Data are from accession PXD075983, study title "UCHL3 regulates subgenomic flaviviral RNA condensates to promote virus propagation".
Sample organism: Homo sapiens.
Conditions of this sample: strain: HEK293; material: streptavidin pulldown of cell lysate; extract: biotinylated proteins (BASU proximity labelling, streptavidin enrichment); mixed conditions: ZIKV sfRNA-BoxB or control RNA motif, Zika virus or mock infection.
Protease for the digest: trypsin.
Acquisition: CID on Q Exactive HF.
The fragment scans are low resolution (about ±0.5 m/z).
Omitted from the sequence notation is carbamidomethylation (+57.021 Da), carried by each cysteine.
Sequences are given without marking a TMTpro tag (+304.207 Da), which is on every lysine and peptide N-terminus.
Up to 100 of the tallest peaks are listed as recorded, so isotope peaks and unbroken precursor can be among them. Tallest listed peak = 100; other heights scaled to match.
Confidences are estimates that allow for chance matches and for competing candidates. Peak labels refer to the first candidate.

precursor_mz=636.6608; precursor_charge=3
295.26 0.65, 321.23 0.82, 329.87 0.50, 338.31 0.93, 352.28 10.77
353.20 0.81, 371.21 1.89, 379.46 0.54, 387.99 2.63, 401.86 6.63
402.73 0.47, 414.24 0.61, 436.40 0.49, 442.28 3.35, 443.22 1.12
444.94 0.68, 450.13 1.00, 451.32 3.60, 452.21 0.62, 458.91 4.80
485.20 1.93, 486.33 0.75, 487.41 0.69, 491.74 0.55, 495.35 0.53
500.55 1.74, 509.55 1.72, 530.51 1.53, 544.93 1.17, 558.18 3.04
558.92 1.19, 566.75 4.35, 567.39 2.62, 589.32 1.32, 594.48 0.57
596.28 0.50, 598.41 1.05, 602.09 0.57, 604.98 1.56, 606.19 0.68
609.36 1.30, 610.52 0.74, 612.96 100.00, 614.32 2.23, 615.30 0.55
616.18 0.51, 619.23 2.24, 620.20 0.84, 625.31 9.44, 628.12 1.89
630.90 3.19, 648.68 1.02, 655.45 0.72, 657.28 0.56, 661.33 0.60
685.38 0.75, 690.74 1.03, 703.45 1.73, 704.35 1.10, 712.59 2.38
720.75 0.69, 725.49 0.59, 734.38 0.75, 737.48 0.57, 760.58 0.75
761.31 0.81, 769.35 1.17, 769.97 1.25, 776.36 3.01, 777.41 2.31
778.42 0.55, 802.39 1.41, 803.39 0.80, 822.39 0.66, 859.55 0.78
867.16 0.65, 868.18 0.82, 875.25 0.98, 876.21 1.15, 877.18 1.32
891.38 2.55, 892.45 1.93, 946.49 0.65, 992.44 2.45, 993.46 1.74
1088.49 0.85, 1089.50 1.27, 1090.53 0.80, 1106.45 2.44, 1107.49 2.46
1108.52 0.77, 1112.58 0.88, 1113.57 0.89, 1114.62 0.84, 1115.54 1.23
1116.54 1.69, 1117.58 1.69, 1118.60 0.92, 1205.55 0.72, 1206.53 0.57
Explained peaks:
m/z 352.28: b(3) 2+
m/z 401.86: b(4) 2+
m/z 442.28: b(1)
m/z 443.22: b(1) M+1
m/z 458.91: b(5) 2+
m/z 566.75: b(7) 2+
m/z 630.90: parent-H2O 3+
m/z 712.59: b(9) 2+
m/z 776.36: y(6)
m/z 891.38: y(7)
m/z 992.44: y(8)
m/z 993.46: y(8) M+1
m/z 1106.45: y(9)
Call: HFNVNTDYQNPVR
Certainty: almost certain
Calculated monoisotopic mass: 1906.9610 Da; Error: -0.3 ppm; Share of listed intensity explained: 19%; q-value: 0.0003; Protein's organism: Homo sapiens; Order not fixed by the main ion series: F2-N3, Y8-Q9, N10-R13